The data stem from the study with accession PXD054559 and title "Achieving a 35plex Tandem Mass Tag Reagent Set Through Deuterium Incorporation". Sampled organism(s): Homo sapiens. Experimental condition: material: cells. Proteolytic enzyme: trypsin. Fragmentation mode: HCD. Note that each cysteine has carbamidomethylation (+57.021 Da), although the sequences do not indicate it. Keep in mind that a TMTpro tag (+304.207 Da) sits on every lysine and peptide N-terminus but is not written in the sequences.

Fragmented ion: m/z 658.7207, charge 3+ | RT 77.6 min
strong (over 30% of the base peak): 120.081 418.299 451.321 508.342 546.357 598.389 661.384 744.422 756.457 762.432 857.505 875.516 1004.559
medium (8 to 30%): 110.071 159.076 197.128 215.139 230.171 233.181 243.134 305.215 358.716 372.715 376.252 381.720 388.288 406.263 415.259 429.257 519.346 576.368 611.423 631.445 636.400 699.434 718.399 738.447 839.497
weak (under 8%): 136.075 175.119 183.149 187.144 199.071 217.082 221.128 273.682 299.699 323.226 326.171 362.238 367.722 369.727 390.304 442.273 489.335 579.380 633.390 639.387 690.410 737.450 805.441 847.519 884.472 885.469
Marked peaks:
y_1 +K 451.321
y_2 +F 598.389
y_2²⁺ 299.699
y_3 +T 699.434
y_4 +G 756.457
y_5 +T 857.505
y_5²⁺ 429.257
b_1 +I 418.299
b_2 +Q 546.357
b_3 +D 661.384
b_4 +T 762.432
b_5 +I 875.516
b_6 +E 1004.559
y_4-H2O 738.447
y_4-H2O²⁺ 369.727
y_5-H2O 839.497
b_4-H2O 744.422
a_1 390.304
a_3 633.390
a_5 847.519
int TG 159.076
int TI-CO 187.144
int TI-H2O 197.128
int DT-H2O 199.071
int TI 215.139
int DT 217.082
int IE 243.134
Imm-F 120.081
tag ion 305.215
Possible sequences:
  IQDTIEITGTFK (99%)
Chemical formula: C77[13C]14H150N16[15N]4O27 | Monoisotopic mass: 1973.1330 Da | Error: +3.7 ppm | Cleavages seen: 11 of 11 | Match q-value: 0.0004 | From protein: Long-chain fatty acid transport protein 2 (SLC27A2, O14975) | Order not fixed by the main ion series: none